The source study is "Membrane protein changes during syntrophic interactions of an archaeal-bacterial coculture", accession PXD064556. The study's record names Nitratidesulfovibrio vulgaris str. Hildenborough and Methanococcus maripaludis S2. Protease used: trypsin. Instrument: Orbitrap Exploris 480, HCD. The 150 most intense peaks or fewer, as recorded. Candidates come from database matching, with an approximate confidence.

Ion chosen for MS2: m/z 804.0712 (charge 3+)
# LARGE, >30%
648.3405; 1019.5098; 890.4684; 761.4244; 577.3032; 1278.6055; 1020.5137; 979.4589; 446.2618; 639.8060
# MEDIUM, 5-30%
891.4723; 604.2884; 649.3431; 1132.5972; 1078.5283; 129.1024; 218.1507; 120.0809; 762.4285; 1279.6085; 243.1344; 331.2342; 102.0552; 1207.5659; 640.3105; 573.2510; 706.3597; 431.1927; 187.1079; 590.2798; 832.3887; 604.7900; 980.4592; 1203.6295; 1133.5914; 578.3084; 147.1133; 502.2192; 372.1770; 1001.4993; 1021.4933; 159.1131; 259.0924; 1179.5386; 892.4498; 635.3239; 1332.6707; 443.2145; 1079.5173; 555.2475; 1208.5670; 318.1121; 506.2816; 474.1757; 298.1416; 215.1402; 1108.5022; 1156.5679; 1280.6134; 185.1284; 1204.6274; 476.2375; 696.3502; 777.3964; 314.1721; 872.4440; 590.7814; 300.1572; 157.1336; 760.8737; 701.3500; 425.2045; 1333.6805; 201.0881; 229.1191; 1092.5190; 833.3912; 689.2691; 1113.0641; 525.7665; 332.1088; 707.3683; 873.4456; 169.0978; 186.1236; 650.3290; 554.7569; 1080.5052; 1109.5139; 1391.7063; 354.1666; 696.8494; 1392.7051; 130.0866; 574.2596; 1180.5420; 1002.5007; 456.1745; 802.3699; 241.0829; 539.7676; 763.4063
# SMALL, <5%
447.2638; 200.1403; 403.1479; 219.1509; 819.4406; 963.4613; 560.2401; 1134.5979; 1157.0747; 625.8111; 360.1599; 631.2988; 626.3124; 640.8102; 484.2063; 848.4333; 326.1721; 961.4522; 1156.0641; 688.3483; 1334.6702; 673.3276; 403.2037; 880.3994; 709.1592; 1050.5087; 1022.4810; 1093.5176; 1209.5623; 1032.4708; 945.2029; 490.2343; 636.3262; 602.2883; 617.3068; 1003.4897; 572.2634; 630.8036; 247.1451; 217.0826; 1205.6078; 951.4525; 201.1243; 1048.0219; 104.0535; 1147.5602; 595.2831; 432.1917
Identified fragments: 102.0552 = imm(E) | 104.0535 = imm(M) | 120.0809 = imm(F) | 129.1024 = y(1)-H2O | 130.0866 = y(1)-NH3 | 147.1133 = y(1) | 157.1336 = AL-CO internal | 159.1131 = a(2) | 169.0978 = b(2)-H2O | 185.1284 = AL internal | 187.1079 = b(2) | 200.1403 = y(2)-H2O | 201.0881 = EA internal | 201.1243 = y(2)-NH3 | 215.1402 = LE-CO internal | 217.0826 = SE internal | 218.1507 = y(2) | 219.1509 = FV-CO internal | 229.1191 = VE internal | 241.0829 = EE-H2O internal | 243.1344 = LE internal | 247.1451 = FV internal | 259.0924 = EE internal | 298.1416 = b(3)-H2O | 300.1572 = VEA internal | 314.1721 = EAL internal | 318.1121 = AMD internal | 331.2342 = y(3) | 332.1088 = SED internal | 354.1666 = LEE-H2O internal | 360.1599 = MDI internal | 372.1770 = LEE internal | 403.1479 = SEDA internal | 443.2145 = EALE internal | 446.2618 = y(4) | 447.2638 = y(4) iso1 | 484.2063 = b(5)-H2O | 490.2343 = b(9)²⁺ | 502.2192 = b(5) | 506.2816 = KMFV internal | 539.7676 = b(10)²⁺ | 555.2475 = b(6)-H2O | 573.2510 = b(6) | 574.2596 = b(6) iso1 | 577.3032 = y(5) | 578.3084 = y(5) iso1 | 595.2831 = b(11)-H2O²⁺ | 604.2884 = b(11)²⁺ | 604.7900 = b(11)²⁺ iso1 | 630.8036 = b(12)-H2O²⁺ | 631.2988 = b(12)-NH3²⁺ | 639.8060 = b(12)²⁺ | 640.3105 = b(12)²⁺ iso1 | 640.8102 = b(12)²⁺ iso2 | 648.3405 = y(6) | 649.3431 = y(6) iso1 | 696.3502 = b(13)²⁺ | 696.8494 = b(13)²⁺ iso1 | 701.3500 = b(7) | 760.8737 = b(14)²⁺ | 761.4244 = y(7) | 762.4285 = y(7) iso1 | 832.3887 = b(8) | 833.3912 = b(8) iso1 | 890.4684 = y(8) | 891.4723 = y(8) iso1 | 961.4522 = b(9)-H2O | 979.4589 = b(9) | 980.4592 = b(9) iso1 | 1001.4993 = y(9)-H2O | 1002.5007 = y(9)-H2O iso1 | 1019.5098 = y(9) | 1020.5137 = y(9) iso1 | 1048.0219 = y(19)²⁺ | 1078.5283 = b(10) | 1132.5972 = y(10) | 1133.5914 = y(10) iso1 | 1134.5979 = y(10) iso2 | 1147.5602 = y(21)-NH3²⁺ | 1156.0641 = y(21)²⁺ | 1156.5679 = y(21)²⁺ iso1 | 1157.0747 = y(21)²⁺ iso2 | 1203.6295 = y(11) | 1204.6274 = y(11) iso1 | 1205.6078 = precursor²⁺ | 1207.5659 = b(11) | 1208.5670 = b(11) iso1 | 1209.5623 = b(11) iso2 | 1278.6055 = b(12) | 1279.6085 = b(12) iso1 | 1280.6134 = b(12) iso2 | 1332.6707 = y(12) | 1333.6805 = y(12) iso1
Proposed peptides:
1. VSEDAAKMFVEALEEIAMDIAK: very high, 99%
Modifications: none
Formula: C105H172N24O36S2
Calculated mass: 2409.1807 Da
Mass error: +4.6 ppm
Cleavages seen: 20 of 21
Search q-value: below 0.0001
Protein match: Archaeal histone A (HMmA, Q6M085)
Residues: 21-42
Precursor neutral mass: 2409.192 Da
Residues the ladder does not order: D4-A5